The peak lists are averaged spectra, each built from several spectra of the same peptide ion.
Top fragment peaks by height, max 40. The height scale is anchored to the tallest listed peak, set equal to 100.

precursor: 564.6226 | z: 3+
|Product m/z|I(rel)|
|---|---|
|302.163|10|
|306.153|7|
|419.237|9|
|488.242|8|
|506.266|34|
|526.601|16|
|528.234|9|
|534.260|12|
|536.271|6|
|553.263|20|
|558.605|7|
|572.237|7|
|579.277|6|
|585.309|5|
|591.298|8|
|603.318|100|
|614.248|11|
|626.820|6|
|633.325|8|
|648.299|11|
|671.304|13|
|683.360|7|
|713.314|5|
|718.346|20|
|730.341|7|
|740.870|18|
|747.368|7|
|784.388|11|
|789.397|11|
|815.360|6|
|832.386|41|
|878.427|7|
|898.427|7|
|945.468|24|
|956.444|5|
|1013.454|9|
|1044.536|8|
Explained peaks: 302.163 [y5++]; 306.153 [y2+]; 419.237 [y3+]; 506.266 [y4+]; 526.601 [y14+++]; 534.260 [int(PDLAH)]; 558.605 [precursor-H2O+++]; 585.309 [y5-H2O+]; 591.298 [y10++]; 603.318 [y5+]; 626.820 [y11++]; 633.325 [int(PDLAHV)]; 648.299 [b6+]; 683.360 [y12++]; 718.346 [y6+]; 730.341 [b7-NH3+]; 740.870 [y13++]; 747.368 [b7+]; 789.397 [y14++]; 815.360 [y7-NH3+]; 832.386 [y7+]; 945.468 [y8+]; 1044.536 [y9+]
Top candidate: NPDLAHVLNDPSIMR [0.99]
PTMs: none | Elemental formula: C72H118N22O23S | Share of listed intensity explained: 75% | Bonds covered: 13 of 14 | Order not shown by the fragments: M14-R15

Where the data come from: Taxonomy: Zea mays. MS/MS fragmentation: CID.